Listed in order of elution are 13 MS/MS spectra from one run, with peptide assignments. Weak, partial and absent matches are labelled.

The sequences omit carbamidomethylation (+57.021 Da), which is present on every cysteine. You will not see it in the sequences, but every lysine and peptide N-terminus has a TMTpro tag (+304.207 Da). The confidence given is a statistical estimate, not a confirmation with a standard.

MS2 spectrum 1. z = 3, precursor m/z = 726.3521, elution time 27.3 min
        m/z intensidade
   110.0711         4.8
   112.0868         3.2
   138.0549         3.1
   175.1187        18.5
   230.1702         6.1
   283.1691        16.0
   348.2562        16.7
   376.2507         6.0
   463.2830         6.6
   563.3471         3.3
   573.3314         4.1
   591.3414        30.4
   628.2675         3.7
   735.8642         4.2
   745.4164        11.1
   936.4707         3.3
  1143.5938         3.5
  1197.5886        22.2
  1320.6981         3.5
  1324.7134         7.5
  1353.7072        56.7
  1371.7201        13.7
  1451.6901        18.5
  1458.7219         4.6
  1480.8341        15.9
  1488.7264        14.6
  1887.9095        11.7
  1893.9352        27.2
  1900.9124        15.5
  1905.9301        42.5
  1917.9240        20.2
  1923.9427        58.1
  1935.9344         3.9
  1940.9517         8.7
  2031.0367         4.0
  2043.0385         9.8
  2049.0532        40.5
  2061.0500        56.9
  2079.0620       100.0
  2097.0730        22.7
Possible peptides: {"ASQPGPTAESQSS[Phospho]PHRR": "60%", "ASQPGPTAESQS[Phospho]SPHRR": "20%", "ASQPGPTAES[Phospho]QSSPHRR": "10%"}
Annotation for the first candidate:
y1	175.1187
y4++	283.1691
b1	376.2507
b2	463.2830
b3	591.3414
b5	745.4164
b9	1143.5938
y8-H3PO4	936.4707
y14-H3PO4	1488.7264
b3-H2O	573.3314
a1	348.2562
a3	563.3471
imm(H)	110.0711
imm(R-NH3)	112.0868

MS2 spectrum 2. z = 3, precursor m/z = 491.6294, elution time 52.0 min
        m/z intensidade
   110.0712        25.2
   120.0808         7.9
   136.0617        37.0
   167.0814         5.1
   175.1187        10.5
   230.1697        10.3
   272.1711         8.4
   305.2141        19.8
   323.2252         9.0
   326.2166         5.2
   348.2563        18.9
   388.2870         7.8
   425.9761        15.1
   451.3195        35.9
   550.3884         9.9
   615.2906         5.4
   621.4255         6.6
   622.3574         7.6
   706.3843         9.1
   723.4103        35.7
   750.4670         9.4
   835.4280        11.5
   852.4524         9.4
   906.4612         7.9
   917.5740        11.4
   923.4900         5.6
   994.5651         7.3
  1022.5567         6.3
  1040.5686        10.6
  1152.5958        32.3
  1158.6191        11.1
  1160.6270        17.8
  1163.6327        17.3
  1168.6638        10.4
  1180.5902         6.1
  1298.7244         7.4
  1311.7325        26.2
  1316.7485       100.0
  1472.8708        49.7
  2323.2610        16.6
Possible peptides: {"RFDEAVK": "99%"}
Share of listed intensity explained: 35%
Annotation:
y1	451.3195
y2	550.3884
y3	621.4255
y4	750.4670
b3	723.4103
b4	852.4524
b5	923.4900
b6	1022.5567
b3-NH3	706.3843
b4-NH3	835.4280
b5-NH3	906.4612
a6	994.5651
p	1472.8708
imm(F)	120.0808
whole tag	305.2141

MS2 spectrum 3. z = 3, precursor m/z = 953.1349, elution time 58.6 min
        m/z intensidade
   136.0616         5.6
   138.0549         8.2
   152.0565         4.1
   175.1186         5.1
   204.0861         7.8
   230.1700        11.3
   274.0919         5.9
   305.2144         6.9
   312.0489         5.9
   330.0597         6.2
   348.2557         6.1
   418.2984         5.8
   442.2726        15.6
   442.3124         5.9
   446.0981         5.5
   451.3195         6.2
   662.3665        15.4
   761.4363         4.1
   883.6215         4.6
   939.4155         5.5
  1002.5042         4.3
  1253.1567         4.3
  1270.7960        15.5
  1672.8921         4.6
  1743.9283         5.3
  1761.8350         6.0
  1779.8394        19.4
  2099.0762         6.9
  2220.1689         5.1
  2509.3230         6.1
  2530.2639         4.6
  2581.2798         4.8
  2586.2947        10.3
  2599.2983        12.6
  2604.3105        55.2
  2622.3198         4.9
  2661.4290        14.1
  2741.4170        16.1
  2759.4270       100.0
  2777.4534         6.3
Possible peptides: {"HPS[Phospho]S[Phospho]QLAGPGVEGGEGTQKPR": "60%", "anything else": "40%"}
Annotation:
y1	175.1186
y14	1672.8921
y15	1743.9283
b1	442.2726
whole tag	305.2144

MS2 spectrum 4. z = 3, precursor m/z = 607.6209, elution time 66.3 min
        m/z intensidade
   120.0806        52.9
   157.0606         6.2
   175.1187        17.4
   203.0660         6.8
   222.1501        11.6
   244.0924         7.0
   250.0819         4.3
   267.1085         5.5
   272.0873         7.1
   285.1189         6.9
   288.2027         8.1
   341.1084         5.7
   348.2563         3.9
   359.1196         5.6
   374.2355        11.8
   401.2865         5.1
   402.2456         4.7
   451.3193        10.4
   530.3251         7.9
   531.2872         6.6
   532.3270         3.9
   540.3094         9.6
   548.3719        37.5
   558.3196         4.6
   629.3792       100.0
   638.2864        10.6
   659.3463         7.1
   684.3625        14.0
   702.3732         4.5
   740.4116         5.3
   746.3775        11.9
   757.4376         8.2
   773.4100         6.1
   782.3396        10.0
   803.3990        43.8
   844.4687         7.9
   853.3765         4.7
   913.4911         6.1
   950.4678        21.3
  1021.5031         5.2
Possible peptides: {"S[Phospho]PSGSAFGSQENLR": "95%"}
Share of listed intensity explained: 44%
Annotation:
y1	175.1187
y2	288.2027
y3	402.2456
y4	531.2872
y5	659.3463
y6	746.3775
y7	803.3990
y8	950.4678
y9	1021.5031
b3-H3PO4	558.3196
b3-H2O	638.2864
b5-H3PO4	702.3732
b5-H2O	782.3396
b6-H3PO4	773.4100
b6-H2O	853.3765
int(EN)	244.0924
imm(F)	120.0806

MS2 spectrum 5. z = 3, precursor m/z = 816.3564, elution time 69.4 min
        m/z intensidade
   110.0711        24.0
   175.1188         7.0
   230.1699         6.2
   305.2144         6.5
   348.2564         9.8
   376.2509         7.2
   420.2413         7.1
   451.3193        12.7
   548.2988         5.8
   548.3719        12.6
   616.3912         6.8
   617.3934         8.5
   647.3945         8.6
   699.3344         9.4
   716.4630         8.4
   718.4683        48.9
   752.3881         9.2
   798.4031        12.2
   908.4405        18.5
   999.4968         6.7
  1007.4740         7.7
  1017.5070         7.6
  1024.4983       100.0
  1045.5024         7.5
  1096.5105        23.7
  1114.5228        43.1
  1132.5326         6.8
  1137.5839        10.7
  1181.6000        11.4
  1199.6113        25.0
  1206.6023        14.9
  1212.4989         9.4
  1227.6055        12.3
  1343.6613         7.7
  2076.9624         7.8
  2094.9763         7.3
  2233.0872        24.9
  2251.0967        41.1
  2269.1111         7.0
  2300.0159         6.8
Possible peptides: {"DQFGS[Phospho]SHS[Phospho]LPEVQQHMR": "60%", "DQFGSS[Phospho]HS[Phospho]LPEVQQHMR": "35%"}
Annotation for the first candidate:
y1	175.1188
y5	699.3344
y6	798.4031
y8	1024.4983
y9	1137.5839
b1	420.2413
b2	548.2988
b4	752.3881
y8-NH3	1007.4740
y10-H3PO4	1206.6023
y11-H3PO4	1343.6613
b6-H3PO4	908.4405
b7-H3PO4	1045.5024
b8-H3PO4	1212.4989
imm(H)	110.0711
whole tag	305.2144

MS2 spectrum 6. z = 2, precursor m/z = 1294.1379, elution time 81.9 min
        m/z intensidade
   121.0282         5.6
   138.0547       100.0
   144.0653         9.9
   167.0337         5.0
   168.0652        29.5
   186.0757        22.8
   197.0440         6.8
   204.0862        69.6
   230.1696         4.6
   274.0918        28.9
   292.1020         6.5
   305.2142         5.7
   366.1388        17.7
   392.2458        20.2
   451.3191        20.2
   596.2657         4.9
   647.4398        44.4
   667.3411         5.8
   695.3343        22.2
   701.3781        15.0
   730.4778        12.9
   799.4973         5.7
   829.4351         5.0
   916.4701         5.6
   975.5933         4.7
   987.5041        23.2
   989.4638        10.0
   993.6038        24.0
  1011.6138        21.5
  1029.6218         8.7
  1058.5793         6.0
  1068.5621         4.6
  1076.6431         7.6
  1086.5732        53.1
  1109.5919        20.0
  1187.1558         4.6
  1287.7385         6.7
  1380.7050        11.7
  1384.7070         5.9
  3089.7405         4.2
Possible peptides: {"SPPDQSAVPNT[Phospho]PPST[Phospho]PVK": "95%"}
Share of listed intensity explained: 40%
Annotation:
y1	451.3191
y3	647.4398
y7	1109.5919
b1	392.2458
b4	701.3781
b5	829.4351
b6	916.4701
b7	987.5041
b8	1086.5732
y4-H3PO4	730.4778
y7-H3PO4	1011.6138
b8-H2O	1068.5621
b11-H3PO4	1380.7050
a8	1058.5793
int(PPDQSA)	596.2657
whole tag	305.2142

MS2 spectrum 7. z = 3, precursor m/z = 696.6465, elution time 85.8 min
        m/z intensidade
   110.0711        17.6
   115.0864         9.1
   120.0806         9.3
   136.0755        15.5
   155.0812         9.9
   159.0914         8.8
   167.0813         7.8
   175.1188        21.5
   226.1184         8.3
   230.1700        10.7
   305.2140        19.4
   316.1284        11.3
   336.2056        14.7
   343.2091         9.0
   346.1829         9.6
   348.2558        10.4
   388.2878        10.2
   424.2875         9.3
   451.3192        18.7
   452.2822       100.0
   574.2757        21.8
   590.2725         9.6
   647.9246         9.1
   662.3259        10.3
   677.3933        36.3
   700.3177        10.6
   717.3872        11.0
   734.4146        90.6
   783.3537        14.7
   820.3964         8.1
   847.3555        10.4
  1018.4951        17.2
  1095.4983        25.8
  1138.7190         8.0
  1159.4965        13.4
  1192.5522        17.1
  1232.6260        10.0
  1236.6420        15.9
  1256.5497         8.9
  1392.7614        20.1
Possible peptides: {"FPQGPPSQM[Oxidation]GS[Phospho]PMGNR": "90%"}
Share of listed intensity explained: 56%
Annotation:
y1	175.1188
y3	346.1829
y5	574.2757
b1	452.2822
b3	677.3933
b4	734.4146
y7-H3PO4	700.3177
y8-H3PO4	847.3555
y11-H3PO4	1159.4965
y12-H3PO4	1256.5497
b4-NH3	717.3872
a1	424.2875
int(GP)	155.0812
int(PQ)	226.1184
imm(F)	120.0806
whole tag	305.2140

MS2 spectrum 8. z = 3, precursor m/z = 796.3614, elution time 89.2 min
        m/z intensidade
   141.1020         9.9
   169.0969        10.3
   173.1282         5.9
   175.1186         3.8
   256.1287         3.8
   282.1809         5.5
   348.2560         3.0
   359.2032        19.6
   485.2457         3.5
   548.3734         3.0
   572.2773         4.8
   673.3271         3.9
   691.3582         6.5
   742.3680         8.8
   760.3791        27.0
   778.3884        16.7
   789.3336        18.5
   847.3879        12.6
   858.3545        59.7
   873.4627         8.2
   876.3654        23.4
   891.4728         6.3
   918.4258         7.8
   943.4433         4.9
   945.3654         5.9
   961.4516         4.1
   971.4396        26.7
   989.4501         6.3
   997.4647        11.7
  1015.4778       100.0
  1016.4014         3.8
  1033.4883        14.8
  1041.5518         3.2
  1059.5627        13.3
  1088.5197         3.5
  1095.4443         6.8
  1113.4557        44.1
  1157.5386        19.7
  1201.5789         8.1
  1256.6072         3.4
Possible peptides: {"TS[Phospho]SESIVSVPASSTSGS[Phospho]PSR": "55%", "TSS[Phospho]ESIVSVPASSTSGS[Phospho]PSR": "25%", "T[Phospho]SSESIVSVPASSTSGS[Phospho]PSR": "10%"}
Annotation for the first candidate:
y1	175.1186
y3	359.2032
y9	945.3654
y10	1016.4014
y11	1113.4557
b4	789.3336
b5	876.3654
b6	989.4501
b7	1088.5197
y5-H3PO4	485.2457
y6-H3PO4	572.2773
y7-H3PO4	673.3271
y9-H3PO4	847.3879
y10-H3PO4	918.4258
y11-H3PO4	1015.4778
y11-H2O	1095.4443
y13-H3PO4	1201.5789
b4-H3PO4	691.3582
b5-H3PO4	778.3884
b5-H2O	858.3545
b6-H3PO4	891.4728
b6-H2O	971.4396
b8-H2O	1157.5386
b9-H2O	1256.6072
a6	961.4516
int(PA-CO)	141.1020
int(PA)	169.0969
int(PAS)	256.1287

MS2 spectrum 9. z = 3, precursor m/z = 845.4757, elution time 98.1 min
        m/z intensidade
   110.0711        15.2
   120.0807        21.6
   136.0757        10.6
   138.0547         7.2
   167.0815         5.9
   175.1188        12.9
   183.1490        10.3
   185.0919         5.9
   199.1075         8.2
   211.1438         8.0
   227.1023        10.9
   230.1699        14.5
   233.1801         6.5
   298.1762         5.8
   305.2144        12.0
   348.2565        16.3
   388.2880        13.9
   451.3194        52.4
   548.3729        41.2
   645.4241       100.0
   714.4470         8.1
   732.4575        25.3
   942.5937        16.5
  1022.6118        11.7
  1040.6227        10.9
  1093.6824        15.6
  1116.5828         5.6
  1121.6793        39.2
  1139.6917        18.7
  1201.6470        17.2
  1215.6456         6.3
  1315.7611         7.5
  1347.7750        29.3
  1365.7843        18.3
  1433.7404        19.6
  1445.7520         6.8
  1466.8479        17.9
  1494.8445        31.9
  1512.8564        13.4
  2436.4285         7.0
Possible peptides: {"SKES[Phospho]VPEFPLSPPK": "45%", "SKESVPEFPLS[Phospho]PPK": "35%", "S[Phospho]KESVPEFPLSPPK": "15%"}
Annotation for the first candidate:
y1	451.3194
y2	548.3729
y3	645.4241
y4	732.4575
y6	942.5937
y9	1315.7611
b7	1445.7520
y4-H2O	714.4470
b4-H3PO4	1022.6118
b5-H3PO4	1121.6793
b5-H2O	1201.6470
b7-H3PO4	1347.7750
b8-H3PO4	1494.8445
int(SP-H2O)	167.0815
int(PL-CO)	183.1490
int(SP)	185.0919
int(PE-CO)	199.1075
int(PL)	211.1438
int(PE)	227.1023
int(PLS)	298.1762
imm(F)	120.0807
whole tag	305.2144

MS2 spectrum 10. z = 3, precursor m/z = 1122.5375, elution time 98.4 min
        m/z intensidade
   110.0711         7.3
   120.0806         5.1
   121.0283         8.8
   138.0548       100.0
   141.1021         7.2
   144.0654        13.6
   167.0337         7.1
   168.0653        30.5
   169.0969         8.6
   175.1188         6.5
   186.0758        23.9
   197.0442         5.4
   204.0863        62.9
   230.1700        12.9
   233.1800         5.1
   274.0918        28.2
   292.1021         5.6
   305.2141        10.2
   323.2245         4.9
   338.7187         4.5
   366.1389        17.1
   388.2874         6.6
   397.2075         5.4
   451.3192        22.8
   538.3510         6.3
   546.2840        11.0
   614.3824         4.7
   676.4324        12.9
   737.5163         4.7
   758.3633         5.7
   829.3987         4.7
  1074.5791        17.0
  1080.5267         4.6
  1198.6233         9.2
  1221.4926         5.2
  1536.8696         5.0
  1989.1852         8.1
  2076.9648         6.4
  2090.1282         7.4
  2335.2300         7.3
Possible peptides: {"DGS[Phospho]PDAPAT[Phospho]PEKEEVPFSEYK": "90%"}
Share of listed intensity explained: 17%
Annotation:
y1	451.3192
y2	614.3824
y6	1074.5791
y12	2090.1282
b3-H3PO4	546.2840
b5-H3PO4	758.3633
b6-H3PO4	829.3987
imm(F)	120.0806
whole tag	305.2141

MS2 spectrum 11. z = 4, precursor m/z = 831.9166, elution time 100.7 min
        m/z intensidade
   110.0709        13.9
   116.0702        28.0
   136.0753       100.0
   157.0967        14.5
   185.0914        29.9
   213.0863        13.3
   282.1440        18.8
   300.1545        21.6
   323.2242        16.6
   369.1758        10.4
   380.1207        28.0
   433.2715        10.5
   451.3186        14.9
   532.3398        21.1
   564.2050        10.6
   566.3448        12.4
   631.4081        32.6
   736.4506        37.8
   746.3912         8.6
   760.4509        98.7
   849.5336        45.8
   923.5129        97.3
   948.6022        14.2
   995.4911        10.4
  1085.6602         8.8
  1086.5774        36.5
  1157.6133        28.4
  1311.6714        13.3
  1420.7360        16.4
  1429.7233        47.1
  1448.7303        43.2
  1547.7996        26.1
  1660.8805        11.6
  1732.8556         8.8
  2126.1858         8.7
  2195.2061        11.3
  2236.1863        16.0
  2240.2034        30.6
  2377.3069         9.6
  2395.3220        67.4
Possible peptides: {"QVVEYYASQGISPGAPRPSTPAVTPSPS[Phospho]P": "40%", "QVVEYYASQGIS[Phospho]PGAPRPSTPAVTPSPSP": "15%", "QVVEYYASQGISPGAPRPSTPAVTPS[Phospho]PSP": "15%", "QVVEYYASQGISPGAPRPST[Phospho]PAVTPSPSP": "5%", "anything else": "25%"}
Annotation for the first candidate:
y1	116.0702
y3	380.1207
y5	564.2050
b1	433.2715
b2	532.3398
b3	631.4081
b4	760.4509
b5	923.5129
b6	1086.5774
b7	1157.6133
b10	1429.7233
y2-H3PO4	185.0914
y3-H3PO4	282.1440
y4-H3PO4	369.1758
b25-H2O++	1420.7360
imm(Y)	136.0753

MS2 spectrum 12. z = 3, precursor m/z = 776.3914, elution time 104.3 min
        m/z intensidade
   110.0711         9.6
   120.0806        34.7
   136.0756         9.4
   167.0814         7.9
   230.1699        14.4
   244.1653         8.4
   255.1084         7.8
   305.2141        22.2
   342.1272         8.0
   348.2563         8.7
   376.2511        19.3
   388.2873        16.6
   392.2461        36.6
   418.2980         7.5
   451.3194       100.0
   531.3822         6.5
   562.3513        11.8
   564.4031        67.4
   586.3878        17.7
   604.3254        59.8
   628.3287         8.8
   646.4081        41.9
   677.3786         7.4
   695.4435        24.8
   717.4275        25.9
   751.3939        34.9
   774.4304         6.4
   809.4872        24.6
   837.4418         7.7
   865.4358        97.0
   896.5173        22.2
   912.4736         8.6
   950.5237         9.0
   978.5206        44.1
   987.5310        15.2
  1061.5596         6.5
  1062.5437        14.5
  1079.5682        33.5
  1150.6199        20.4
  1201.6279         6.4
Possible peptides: {"SPDFNLTGS[Phospho]QSNMLK": "95%"}
Share of listed intensity explained: 71%
Annotation:
y1	451.3194
y2	564.4031
y3	695.4435
y4	809.4872
y5	896.5173
b1	392.2461
b3	604.3254
b4	751.3939
b5	865.4358
b6	978.5206
b7	1079.5682
y8-H3PO4	1150.6199
b7-H2O	1061.5596
b7-NH3	1062.5437
a5	837.4418
a6	950.5237
imm(F)	120.0806
whole tag	305.2141

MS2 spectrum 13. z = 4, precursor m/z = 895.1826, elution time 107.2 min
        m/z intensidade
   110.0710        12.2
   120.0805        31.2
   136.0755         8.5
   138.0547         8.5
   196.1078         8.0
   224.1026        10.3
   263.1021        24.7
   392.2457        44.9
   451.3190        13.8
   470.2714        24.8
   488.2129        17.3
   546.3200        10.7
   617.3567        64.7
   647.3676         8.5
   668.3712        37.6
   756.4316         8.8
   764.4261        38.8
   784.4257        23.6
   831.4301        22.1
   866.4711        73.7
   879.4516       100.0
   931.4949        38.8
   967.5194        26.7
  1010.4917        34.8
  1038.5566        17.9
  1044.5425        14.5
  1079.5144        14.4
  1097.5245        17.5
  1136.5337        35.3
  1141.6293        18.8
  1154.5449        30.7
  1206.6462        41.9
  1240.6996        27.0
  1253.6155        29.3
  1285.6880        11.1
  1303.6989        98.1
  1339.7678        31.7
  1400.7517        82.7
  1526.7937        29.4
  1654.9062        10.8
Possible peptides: {"SPGAFDMSGVGGSLAESVGS[Phospho]PPPAATPTPTPPTR": "90%", "SPGAFDMSGVGGS[Phospho]LAESVGSPPPAATPTPTPPTR": "5%"}
Share of listed intensity explained: 78%
Annotation for the first candidate:
y4	470.2714
y6	668.3712
y8	866.4711
y9	967.5194
y10	1038.5566
y12	1206.6462
y13	1303.6989
y14	1400.7517
b1	392.2457
b3	546.3200
b4	617.3567
b5	764.4261
b6	879.4516
b7	1010.4917
b8	1097.5245
b9	1154.5449
b10	1253.6155
y13-H2O	1285.6880
y16-H3PO4	1526.7937
b8-H2O	1079.5144
b9-H2O	1136.5337
int(FD)	263.1021
int(PGAFD)	488.2129
imm(F)	120.0805

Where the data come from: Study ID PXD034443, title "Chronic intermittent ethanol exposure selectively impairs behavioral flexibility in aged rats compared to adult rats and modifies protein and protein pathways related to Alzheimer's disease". The sample was prepared from Rattus norvegicus. Conditions of this sample: material: hippocampus; time: aged (70 weeks old at start); extract: phosphopeptide enrichment; tmt mix: ethanol gavage and water gavage rats; fraction: 4. Proteins were cut into peptides with trypsin. The instrument was Q Exactive HF.